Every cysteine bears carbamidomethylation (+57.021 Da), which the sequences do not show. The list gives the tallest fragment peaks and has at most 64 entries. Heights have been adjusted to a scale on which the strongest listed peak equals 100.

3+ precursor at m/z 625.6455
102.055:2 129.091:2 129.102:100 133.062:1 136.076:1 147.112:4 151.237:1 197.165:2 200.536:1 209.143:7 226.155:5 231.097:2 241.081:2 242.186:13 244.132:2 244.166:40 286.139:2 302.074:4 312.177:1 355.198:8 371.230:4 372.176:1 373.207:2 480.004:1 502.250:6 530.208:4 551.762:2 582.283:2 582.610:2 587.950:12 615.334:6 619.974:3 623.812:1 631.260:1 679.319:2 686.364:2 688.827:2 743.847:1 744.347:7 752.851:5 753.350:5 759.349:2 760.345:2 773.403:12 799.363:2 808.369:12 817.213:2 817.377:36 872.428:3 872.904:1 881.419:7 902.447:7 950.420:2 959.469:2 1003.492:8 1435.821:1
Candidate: IKEEEDKTESALEEPK
Probability correct: 0.99
Modifications: none
Chemical formula: C79H131N19O33
Calculated monoisotopic mass: 1873.9157 Da
Intensity explained: 86%
Bond coverage: 14 of 15
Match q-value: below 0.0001
Source protein: Probable protein phosphatase 2C 36 (PLL3, Q9SR24)
Location: 231-246
Protein's organism: Arabidopsis thaliana
Observed mass: 1873.915 Da
Residues whose order the peaks leave open: none
Explained peaks:
y1: 147.112
y2: 244.166
y3: 373.207
y4: 502.250
y5: 615.334
y6: 686.364
y7: 773.403
y8: 902.447
y9: 1003.492
y11++: 623.812
y13++: 752.851
y14++: 817.377
y15++: 881.419
y15+++: 587.950
b2: 242.186
b3: 371.230
b6: 744.347
b7: 872.428
b9++: 551.762
y1-H2O: 129.102
y2-H2O: 226.155
y3-H2O: 355.198
y12-H2O++: 679.319
y13-H2O++: 743.847
y14-H2O++: 808.369
y15-NH3++: 872.904
prec-NH3+++: 619.974
int TE: 231.097
int LEE: 372.176
immonium E: 102.055
y13++ isotope: 753.350

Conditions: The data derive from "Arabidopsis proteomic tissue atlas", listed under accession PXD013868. The specimen is from Arabidopsis thaliana. Sample details: strain: Columbia-0; genotype: wild type. Proteolytic enzyme: trypsin. Acquired on Q Exactive HF with HCD.